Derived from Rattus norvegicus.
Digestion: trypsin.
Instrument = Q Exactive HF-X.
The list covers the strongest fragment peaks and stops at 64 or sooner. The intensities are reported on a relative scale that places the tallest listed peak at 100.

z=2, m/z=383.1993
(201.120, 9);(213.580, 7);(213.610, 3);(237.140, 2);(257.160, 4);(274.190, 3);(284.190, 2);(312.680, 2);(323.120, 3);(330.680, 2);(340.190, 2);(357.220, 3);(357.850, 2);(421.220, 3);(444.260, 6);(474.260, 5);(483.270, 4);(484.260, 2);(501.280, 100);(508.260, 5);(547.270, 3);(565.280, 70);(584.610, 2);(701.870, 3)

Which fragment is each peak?
ion	m/z
y2	274.190
y3	421.220
y4	508.260
y5	565.280
b2	201.120
y2-NH3	257.160
y4-CH4SO	444.260
y5-CH4SO	501.280
y5-H2O	547.270
y6-H2O++	330.680

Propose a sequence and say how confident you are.
SLGSM(ox)VR
Certainty: 99%

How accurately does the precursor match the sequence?
The error is -1.3 ppm, given a calculated m/z of 383.1998.

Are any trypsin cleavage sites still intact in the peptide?
Missed cleavages: none.